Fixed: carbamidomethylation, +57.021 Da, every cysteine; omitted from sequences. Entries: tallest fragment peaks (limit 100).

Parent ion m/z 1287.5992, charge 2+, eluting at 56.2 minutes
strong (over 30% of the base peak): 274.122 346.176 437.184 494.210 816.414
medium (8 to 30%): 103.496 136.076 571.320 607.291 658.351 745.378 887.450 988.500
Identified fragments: 571.320: y5; 658.351: y6 +S; 745.378: y7 +S; 816.414: y8 +A; 887.450: y9 +A; 988.500: y10 +T; 274.122: b2 +LC; 437.184: b3 +Y; 607.291: b5 +VA; 136.076: Y immonium
First choice: LCYVALDFEQEM[Oxidation]ATAASSSSLEK[Label:13C(6)15N(2)] (prob. 0.90)
Monoisotopic mass: 2573.1757 Da | Error: +3.2 ppm | Backbone bonds with an ion: 9 of 22 | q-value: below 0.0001 | Observed mass: 2573.184 Da

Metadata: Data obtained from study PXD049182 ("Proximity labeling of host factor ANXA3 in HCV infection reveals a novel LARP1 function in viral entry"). Sample conditions: organism: Homo sapiens; hepatitis C virus; strain: Huh7.5; material: cell lysate streptavidin pull-down; extract: biotinylated proteins, streptavidin enrichment, in-gel trypsin digest. The sample was digested using trypsin. The instrument in this experiment was Q Exactive; ions were fragmented by HCD.